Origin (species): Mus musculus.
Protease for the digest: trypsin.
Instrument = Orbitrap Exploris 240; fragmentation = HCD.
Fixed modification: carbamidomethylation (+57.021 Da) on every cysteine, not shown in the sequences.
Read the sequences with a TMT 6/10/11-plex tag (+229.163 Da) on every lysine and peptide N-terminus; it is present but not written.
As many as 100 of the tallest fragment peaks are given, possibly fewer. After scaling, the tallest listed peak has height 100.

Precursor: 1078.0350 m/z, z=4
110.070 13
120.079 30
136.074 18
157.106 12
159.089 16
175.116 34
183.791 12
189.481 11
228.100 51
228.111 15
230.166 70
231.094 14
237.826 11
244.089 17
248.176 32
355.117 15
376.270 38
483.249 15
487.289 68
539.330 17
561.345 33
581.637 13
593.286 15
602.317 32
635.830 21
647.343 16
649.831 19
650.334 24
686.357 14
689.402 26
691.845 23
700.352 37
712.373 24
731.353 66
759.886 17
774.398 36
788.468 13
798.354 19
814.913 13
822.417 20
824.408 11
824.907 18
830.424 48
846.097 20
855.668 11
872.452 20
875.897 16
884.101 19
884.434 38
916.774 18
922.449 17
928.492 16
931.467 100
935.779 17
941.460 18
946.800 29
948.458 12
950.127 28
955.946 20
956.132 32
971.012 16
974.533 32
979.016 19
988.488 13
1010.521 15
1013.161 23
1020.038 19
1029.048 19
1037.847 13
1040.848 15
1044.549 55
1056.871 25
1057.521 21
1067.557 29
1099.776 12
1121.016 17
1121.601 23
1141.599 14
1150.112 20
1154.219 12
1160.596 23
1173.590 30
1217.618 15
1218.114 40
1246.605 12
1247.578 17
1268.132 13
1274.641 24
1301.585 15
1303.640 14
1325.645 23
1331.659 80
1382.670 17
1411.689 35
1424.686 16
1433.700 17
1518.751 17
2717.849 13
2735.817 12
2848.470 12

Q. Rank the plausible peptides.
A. YRWTEYGLTFTEKWNTDNTLGTEITVEDQLAR
Estimated confidence: high, 99%

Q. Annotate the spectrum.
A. 175.116 (y1); 487.289 (y4); 602.317 (y5); 731.353 (y6); 830.424 (y7); 931.467 (y8); 1044.549 (y9); 1173.590 (y10); 1274.641 (y11); 1331.659 (y12); 483.249 (b5 2+); 593.286 (b7 2+); 649.831 (b8 2+); 700.352 (b9 2+); 824.408 (b11 2+); 1067.557 (b13 2+); 1160.596 (b14 2+); 1217.618 (b15 2+); 1268.132 (b16 2+); 1325.645 (b17 2+); 884.101 (b17 3+); 1382.670 (b18 2+); 157.106 (y1-H2O); 948.458 (b5-NH3); 691.845 (b9-NH3 2+); 1424.686 (b19-NH3 2+); 120.079 (immonium F); 136.074 (immonium Y); 159.089 (immonium W); 230.166 (intact tag); 650.334 (b8 2+ isotope); 824.907 (b11 2+ isotope); 884.434 (b17 3+ isotope); 1218.114 (b15 2+ isotope)

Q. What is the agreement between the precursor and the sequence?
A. The theoretical m/z is 1078.0509, which gives an error of -14.7 ppm.

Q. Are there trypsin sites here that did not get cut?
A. n = 2; after R2 and K13.